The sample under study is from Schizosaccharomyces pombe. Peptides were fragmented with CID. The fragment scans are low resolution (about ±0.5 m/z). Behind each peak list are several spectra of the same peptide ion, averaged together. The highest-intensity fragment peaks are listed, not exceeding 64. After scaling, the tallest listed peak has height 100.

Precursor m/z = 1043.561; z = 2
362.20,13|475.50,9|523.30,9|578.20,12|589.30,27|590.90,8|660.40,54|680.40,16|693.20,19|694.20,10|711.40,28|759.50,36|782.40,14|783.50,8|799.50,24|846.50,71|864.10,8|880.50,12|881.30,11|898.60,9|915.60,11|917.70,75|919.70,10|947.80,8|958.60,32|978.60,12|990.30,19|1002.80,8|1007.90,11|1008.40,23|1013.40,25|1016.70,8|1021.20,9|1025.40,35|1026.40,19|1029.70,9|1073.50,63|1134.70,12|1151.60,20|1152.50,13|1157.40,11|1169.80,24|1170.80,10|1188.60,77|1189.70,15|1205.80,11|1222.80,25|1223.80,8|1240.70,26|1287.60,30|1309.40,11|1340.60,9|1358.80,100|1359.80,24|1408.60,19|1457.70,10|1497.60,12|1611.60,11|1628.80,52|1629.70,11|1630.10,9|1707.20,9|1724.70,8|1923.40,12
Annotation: 362.20 is y3 | 475.50 is y4 | 589.30 is y5 | 660.40 is y6 | 711.40 is b8-NH3 | 759.50 is y7 | 782.40 is b9-NH3 | 783.50 is b9-NH3 isotope | 799.50 is b9 | 846.50 is y8 | 880.50 is b10-H2O | 898.60 is b10 | 917.70 is y9 | 958.60 is y20++ | 1013.40 is b11 | 1016.70 is y10 | 1073.50 is y11 | 1151.60 is b13-H2O | 1152.50 is b13-H2O isotope | 1169.80 is b13 | 1170.80 is b13 isotope | 1188.60 is y12 | 1189.70 is y12 isotope | 1222.80 is b14-H2O | 1223.80 is b14-H2O isotope | 1240.70 is b14 | 1287.60 is y13 | 1358.80 is y14 | 1359.80 is y14 isotope | 1457.70 is y15 | 1628.80 is y17 | 1629.70 is y17 isotope
Candidate peptides:
  GISTVGNVAVDGVASVANLTNK	99%
Elemental formula: C88H152N26O32
Theoretical neutral mass: 2085.1066 Da
Backbone bonds with an ion: 15 of 21
Protein match: Uncharacterized protein PYUK71.03c (SPAPYUK71.03c, Q9UT00)
Protein positions: 1186-1207
Order not fixed by the main ion series: G1-I2, S3-V5, G6-N7, T20-K22